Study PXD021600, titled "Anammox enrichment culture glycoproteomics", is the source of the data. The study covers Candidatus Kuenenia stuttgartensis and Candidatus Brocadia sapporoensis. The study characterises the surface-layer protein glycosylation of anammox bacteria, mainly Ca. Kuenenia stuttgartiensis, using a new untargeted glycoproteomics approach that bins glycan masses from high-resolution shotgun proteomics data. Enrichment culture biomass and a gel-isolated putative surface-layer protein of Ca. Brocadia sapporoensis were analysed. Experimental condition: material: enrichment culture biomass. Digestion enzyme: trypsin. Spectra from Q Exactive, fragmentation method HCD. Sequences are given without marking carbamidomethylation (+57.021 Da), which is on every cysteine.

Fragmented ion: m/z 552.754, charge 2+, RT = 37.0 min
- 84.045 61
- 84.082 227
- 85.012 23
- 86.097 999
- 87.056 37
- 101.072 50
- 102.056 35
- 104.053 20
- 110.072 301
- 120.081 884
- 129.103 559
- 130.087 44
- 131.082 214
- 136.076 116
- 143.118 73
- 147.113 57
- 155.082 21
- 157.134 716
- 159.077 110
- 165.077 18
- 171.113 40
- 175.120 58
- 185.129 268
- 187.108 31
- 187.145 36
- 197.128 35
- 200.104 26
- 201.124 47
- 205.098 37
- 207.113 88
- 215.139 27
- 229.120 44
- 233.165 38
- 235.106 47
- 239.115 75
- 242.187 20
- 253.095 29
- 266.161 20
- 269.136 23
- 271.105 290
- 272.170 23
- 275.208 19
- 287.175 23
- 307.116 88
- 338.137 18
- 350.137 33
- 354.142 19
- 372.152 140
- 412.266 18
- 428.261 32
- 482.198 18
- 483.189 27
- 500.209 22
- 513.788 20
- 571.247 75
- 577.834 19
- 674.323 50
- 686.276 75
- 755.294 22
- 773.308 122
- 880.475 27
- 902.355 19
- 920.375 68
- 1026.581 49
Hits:
#1 ALFSDAQTHD (99%)
Molecular formula: C47H69N13O18
Calculated mass: 1103.4884 Da
Specificity: one end was not made by the enzyme
Peak labels:
- 84.045 61 "Imm-Q-NH3"
- 84.082 227 "unknown"
- 85.012 23 "unknown"
- 86.097 999 "Imm-L/I"
- 87.056 37 "unknown"
- 101.072 50 "Imm-Q"
- 102.056 35 "unknown"
- 104.053 20 "unknown"
- 110.072 301 "Imm-H"
- 120.081 884 "Imm-F"
- 129.103 559 "unknown"
- 130.087 44 "unknown"
- 131.082 214 "unknown"
- 136.076 116 "unknown"
- 143.118 73 "unknown"
- 147.113 57 "unknown"
- 155.082 21 "unknown"
- 157.134 716 "a2"
- 159.077 110 "unknown"
- 165.077 18 "unknown"
- 171.113 40 "unknown"
- 175.120 58 "unknown"
- 185.129 268 "b2"
- 187.108 31 "unknown"
- 187.145 36 "unknown"
- 197.128 35 "unknown"
- 200.104 26 "int AQ"
- 201.124 47 "unknown"
- 205.098 37 "unknown"
- 207.113 88 "int FS-CO"
- 215.139 27 "unknown"
- 229.120 44 "unknown"
- 233.165 38 "unknown"
- 235.106 47 "int FS"
- 239.115 75 "int TH"
- 242.187 20 "unknown"
- 253.095 29 "y2-H2O"
- 266.161 20 "unknown"
- 269.136 23 "unknown"
- 271.105 290 "y2"
- 272.170 23 "unknown"
- 275.208 19 "unknown"
- 287.175 23 "unknown"
- 307.116 88 "unknown"
- 338.137 18 "unknown"
- 350.137 33 "int FSD"
- 354.142 19 "y3-H2O"
- 372.152 140 "y3"
- 412.266 18 "unknown"
- 428.261 32 "unknown"
- 482.198 18 "y4-H2O"
- 483.189 27 "y4-NH3"
- 500.209 22 "y4"
- 513.788 20 "unknown"
- 571.247 75 "y5"
- 577.834 19 "unknown"
- 674.323 50 "unknown"
- 686.276 75 "y6"
- 755.294 22 "y7-H2O"
- 773.308 122 "y7"
- 880.475 27 "unknown"
- 902.355 19 "unknown"
- 920.375 68 "y8"
- 1026.581 49 "unknown"